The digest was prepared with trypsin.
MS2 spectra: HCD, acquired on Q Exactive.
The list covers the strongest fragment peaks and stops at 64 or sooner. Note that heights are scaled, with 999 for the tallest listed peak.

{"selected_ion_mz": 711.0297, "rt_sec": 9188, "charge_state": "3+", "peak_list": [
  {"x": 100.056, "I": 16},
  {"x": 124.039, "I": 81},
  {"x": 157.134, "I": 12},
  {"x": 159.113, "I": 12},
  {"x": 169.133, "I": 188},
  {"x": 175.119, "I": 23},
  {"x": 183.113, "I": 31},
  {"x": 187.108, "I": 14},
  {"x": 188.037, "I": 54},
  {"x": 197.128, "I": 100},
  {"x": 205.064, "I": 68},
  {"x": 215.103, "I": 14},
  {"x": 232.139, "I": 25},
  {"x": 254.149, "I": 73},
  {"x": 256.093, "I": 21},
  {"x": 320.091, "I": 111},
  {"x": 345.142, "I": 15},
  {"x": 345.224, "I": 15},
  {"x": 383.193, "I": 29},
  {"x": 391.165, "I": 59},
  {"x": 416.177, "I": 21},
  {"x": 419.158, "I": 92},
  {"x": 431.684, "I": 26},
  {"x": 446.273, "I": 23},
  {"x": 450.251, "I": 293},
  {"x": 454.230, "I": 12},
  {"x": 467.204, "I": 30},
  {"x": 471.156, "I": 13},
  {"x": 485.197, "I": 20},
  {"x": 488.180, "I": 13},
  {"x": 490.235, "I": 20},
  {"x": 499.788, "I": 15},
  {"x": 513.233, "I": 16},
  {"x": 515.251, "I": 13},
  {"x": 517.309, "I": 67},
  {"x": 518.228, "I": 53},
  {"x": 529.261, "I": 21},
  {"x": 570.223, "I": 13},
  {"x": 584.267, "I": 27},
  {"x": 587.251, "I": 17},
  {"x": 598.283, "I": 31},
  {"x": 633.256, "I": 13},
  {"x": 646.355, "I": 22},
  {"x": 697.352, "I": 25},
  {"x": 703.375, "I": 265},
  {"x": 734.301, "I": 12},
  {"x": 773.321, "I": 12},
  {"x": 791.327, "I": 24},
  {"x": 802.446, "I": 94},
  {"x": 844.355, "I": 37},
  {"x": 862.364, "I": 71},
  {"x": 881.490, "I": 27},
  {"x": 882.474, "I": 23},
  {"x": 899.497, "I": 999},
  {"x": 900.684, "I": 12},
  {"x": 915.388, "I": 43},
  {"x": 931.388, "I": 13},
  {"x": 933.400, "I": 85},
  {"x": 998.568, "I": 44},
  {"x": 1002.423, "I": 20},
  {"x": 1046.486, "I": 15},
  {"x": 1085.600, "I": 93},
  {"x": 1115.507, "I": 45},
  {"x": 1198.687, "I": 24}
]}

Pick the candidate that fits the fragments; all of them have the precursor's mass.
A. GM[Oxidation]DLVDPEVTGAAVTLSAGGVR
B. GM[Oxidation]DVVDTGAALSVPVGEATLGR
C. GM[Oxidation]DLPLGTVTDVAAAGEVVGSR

B

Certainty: secure
Fragment ions: 175.12 -> y1, 232.14 -> y2, 345.22 -> y3, 446.27 -> y4, 517.31 -> y5, 646.36 -> y6, 703.38 -> y7, 802.45 -> y8, 899.50 -> y9, 450.25 -> y9 2+, 998.57 -> y10, 499.79 -> y10 2+, 1085.60 -> y11, 1198.69 -> y12, 205.06 -> b2, 320.09 -> b3, 419.16 -> b4, 518.23 -> b5, 633.26 -> b6, 734.30 -> b7, 791.33 -> b8, 862.36 -> b9, 933.40 -> b10, 1046.49 -> b11, 881.49 -> y9-H2O, 882.47 -> y9-NH3, 256.09 -> b3-CH4SO, 454.23 -> b5-CH4SO, 773.32 -> b8-H2O, 844.36 -> b9-H2O, 915.39 -> b10-H2O, 1115.51 -> b12-H2O, 391.17 -> a4, 490.24 -> a5, 159.11 -> int(SV-CO), 169.13 -> int(VP-CO), 187.11 -> int(SV), 197.13 -> int(VP), 215.10 -> int(DV), 254.15 -> int(PVG), 345.14 -> int(DTGA), 383.19 -> int(PVGE)